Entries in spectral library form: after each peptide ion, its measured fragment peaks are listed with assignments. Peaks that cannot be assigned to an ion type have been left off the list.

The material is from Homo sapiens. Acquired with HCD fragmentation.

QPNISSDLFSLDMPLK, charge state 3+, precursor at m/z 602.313
<peaks>
- 120.081: 100.0 [imm F]
- 129.102: 7.6 [y1-H2O]
- 130.086: 2.9 [y1-NH3]
- 147.113: 7.6 [y1]
- 173.129: 15.6 [int. IS-CO]
- 183.113: 3.6 [int. IS-H2O]
- 183.150: 4.8 [int. PL-CO]
- 201.124: 6.8 [int. IS]
- 209.092: 2.6 [b2-NH3]
- 211.145: 5.3 [int. PL]
- 260.198: 3.7 [y2]
- 290.099: 3.6 [int. SSD]
- 316.152: 5.4 [int. SDL]
- 323.136: 15.4 [b3-NH3]
- 357.250: 62.4 [y3]
- 436.220: 23.4 [b4-NH3]
- 488.290: 30.1 [y4]
- 523.254: 19.1 [b5-NH3]
- 609.307: 4.1 [b6-H2O]
- 716.406: 28.7 [y6]
- 724.326: 34.9 [b7-H2O]
- 742.331: 25.7 [b7]
- 803.433: 66.1 [y7]
- 837.408: 20.6 [b8-H2O]
- 855.422: 20.5 [b8]
- 950.506: 28.2 [y8]
</peaks>
Certainty: 0.99

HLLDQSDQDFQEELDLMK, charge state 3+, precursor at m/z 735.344
<peaks>
- 101.071: 19.2 [imm Q]
- 102.055: 3.9 [imm E]
- 110.072: 13.4 [imm H]
- 120.081: 100.0 [imm F]
- 129.103: 7.7 [y1-H2O]
- 130.087: 9.8 [y1-NH3]
- 147.113: 19.5 [y1]
- 203.067: 4.5 [int. SD]
- 223.156: 8.7 [a2]
- 229.119: 4.3 [int. LD]
- 241.082: 4.1 [int. EE-H2O]
- 244.093: 17.0 [int. DQ]
- 251.151: 25.6 [b2]
- 258.109: 6.1 [int. QE]
- 259.093: 4.0 [int. EE]
- 276.135: 9.6 [int. FQ]
- 278.154: 18.3 [y2]
- 331.125: 3.6 [int. DQS]
- 342.204: 3.1 [int. LLD]
- 346.225: 7.5 [b3-H2O]
- 358.162: 3.3 [int. ELD]
- 359.121: 5.0 [int. DQD]
- 364.235: 14.1 [b3]
- 391.161: 2.8 [int. QDF]
- 391.238: 18.0 [y3]
- 446.152: 4.4 [int. DQSD]
- 479.262: 21.4 [b4]
- 487.204: 5.6 [int. EELD]
- 506.265: 18.8 [y4]
- 607.321: 24.4 [b5]
- 619.350: 13.5 [y5]
- 676.343: 7.9 [b6-H2O]
- 694.353: 16.4 [b6]
- 748.393: 20.8 [y6]
- 791.370: 4.1 [b7-H2O]
- 809.381: 25.7 [b7]
- 859.427: 8.6 [y7-H2O]
- 877.436: 45.1 [y7]
- 937.443: 6.7 [b8]
- 987.482: 6.0 [y8-H2O]
- 988.468: 16.1 [y8-NH3]
- 1005.495: 21.9 [y8]
- 1034.455: 3.4 [b9-H2O]
- 1035.445: 4.7 [b9-NH3]
- 1052.467: 37.1 [b9]
- 1152.562: 10.4 [y9]
- 1199.535: 7.7 [b10]
- 1267.589: 5.6 [y10]
</peaks>
Certainty: 0.99

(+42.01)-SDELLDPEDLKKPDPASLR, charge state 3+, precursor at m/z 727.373
<peaks>
- 102.055: 33.4 [a1]
- 141.102: 10.3 [int. PA-CO]
- 159.076: 16.4 [int. AS]
- 169.097: 10.1 [int. PA]
- 173.128: 26.8 [int. SL-CO]
- 175.118: 16.6 [y1]
- 183.112: 8.1 [int. SL-H2O]
- 201.123: 25.6 [int. SL]
- 215.139: 15.8 [int. EL-CO]
- 217.081: 10.6 [a2]
- 227.066: 39.2 [b2-H2O]
- 227.102: 6.6 [int. PE]
- 229.117: 11.6 [int. LD]
- 243.133: 13.7 [int. EL]
- 245.076: 82.4 [b2]
- 284.123: 16.2 [int. DPA]
- 342.129: 15.5 [int. DPE]
- 346.123: 7.6 [a3]
- 356.108: 8.6 [b3-H2O]
- 358.160: 7.3 [int. DEL]
- 374.119: 100.0 [b3]
- 487.203: 38.6 [b4]
- 543.324: 65.6 [y5]
- 583.307: 7.3 [int. PEDLK]
- 711.400: 6.6 [int. PEDLKK]
- 733.402: 64.1 [y13 2+]
- 755.403: 32.5 [y7]
- 790.916: 25.4 [y14 2+]
- 847.457: 42.6 [y15 2+]
- 883.499: 15.9 [y8]
- 903.999: 17.5 [y16 2+]
</peaks>
Certainty: 0.99

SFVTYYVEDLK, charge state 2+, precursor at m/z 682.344
<peaks>
- 120.081: 15.9 [imm F]
- 129.102: 19.7 [y1-H2O]
- 130.086: 12.4 [y1-NH3]
- 136.076: 22.7 [imm Y]
- 147.113: 14.4 [y1]
- 173.128: 4.5 [int. VT-CO]
- 183.113: 2.9 [int. VT-H2O]
- 201.124: 9.6 [int. VT]
- 207.113: 100.0 [a2]
- 229.118: 4.0 [int. VE]
- 235.108: 42.7 [b2]
- 235.145: 6.2 [int. YV-CO]
- 237.124: 8.4 [int. TY-CO]
- 242.186: 4.6 [y2-H2O]
- 260.197: 18.7 [y2]
- 263.139: 6.7 [int. YV]
- 265.119: 11.4 [int. TY]
- 299.138: 4.9 [int. YY-CO]
- 327.134: 9.0 [int. YY]
- 334.176: 6.0 [b3]
- 344.146: 12.2 [int. VED]
- 375.224: 11.2 [y3]
- 392.181: 3.3 [int. YVE]
- 417.212: 6.8 [b4-H2O]
- 428.182: 12.4 [int. TYY]
- 435.223: 3.3 [b4]
- 486.255: 4.3 [y4-H2O]
- 504.267: 12.7 [y4]
- 507.209: 9.8 [int. YVED]
- 527.250: 5.0 [int. VTYY]
- 603.335: 18.9 [y5]
- 766.399: 18.8 [y6]
- 929.463: 15.1 [y7]
- 1030.511: 22.3 [y8]
- 1129.582: 6.1 [y9]
</peaks>
Certainty: 0.99